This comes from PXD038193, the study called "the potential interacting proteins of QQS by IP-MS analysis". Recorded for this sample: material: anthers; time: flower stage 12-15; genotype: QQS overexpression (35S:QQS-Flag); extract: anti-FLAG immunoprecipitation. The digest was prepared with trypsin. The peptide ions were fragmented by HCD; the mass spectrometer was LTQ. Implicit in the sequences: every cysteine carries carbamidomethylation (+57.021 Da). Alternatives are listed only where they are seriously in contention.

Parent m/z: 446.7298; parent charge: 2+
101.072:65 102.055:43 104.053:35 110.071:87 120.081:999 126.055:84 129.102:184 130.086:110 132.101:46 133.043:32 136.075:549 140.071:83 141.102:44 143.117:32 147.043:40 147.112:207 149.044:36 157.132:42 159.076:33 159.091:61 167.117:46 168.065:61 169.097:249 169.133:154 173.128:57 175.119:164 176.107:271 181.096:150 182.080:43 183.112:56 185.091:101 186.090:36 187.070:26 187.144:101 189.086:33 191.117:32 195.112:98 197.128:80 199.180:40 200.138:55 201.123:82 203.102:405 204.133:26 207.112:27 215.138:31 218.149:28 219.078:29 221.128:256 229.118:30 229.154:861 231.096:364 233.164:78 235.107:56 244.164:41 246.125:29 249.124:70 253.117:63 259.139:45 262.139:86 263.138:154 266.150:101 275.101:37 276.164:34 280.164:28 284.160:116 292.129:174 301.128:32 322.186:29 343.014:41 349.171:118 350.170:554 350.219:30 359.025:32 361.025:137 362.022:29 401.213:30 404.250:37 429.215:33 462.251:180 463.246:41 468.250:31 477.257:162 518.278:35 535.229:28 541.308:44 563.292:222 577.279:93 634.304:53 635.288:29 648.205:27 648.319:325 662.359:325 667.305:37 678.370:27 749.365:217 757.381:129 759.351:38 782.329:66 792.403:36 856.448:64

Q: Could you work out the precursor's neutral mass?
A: That works out to 891.445 Da: (m/z − 1.00728) × 2.

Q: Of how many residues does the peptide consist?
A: Number of residues: 7.

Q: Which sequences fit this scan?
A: TEVTWTR (confidence 99%)

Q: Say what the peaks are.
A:
203.102,a2
231.096,b2
662.359,y5
563.292,y4
462.251,y3
175.119,y1
159.091,immonium W
259.139,y2-NH3
102.055,immonium E
276.164,y2

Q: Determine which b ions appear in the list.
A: b2.

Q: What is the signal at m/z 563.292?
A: The peak at m/z 563.292 belongs to y4, i.e. the last 4 residues (TWTR), charge 1+.